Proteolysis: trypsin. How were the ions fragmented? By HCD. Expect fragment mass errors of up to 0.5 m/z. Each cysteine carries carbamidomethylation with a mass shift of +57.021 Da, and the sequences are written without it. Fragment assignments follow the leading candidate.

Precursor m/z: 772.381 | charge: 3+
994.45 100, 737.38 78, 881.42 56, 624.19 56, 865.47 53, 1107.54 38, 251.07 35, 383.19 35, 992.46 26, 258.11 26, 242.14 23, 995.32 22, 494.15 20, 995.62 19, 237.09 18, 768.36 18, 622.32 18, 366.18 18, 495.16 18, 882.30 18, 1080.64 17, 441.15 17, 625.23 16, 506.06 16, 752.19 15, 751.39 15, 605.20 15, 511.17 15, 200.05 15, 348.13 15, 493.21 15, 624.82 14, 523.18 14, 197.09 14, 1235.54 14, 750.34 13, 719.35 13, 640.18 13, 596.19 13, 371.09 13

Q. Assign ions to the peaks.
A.
b2: 251.07
b3-18: 348.13
b3: 366.18
y3: 383.19
y7^2: 441.15
y4-18: 493.21
y4-17: 494.15
y4: 511.17
y10^2: 605.20
y5-18: 622.32
b5: 624.19
y5: 640.18
b6-18: 719.35
b6: 737.38
y6-18: 750.34
y6-17: 751.39
y6: 768.36
b7: 865.47
y7: 881.42
y7 M+1: 882.30
y8-17: 992.46
b8: 994.45
b8 M+1: 995.32
y9: 1080.64
b9: 1107.54
b10: 1235.54

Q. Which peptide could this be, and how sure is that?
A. LHDEEIQELQAQIQEQHVQ
ID confidence: 99%
Other contenders: none in contention

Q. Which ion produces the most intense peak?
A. For m/z 994.45, the assignment is b8: the first 8 residues (LHDEEIQE), charge 1+.

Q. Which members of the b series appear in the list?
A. b2, b3, b5, b6, b7, b8, b9 and b10.

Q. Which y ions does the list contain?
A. y3, y4, y5, y6, y7, y9 and y10.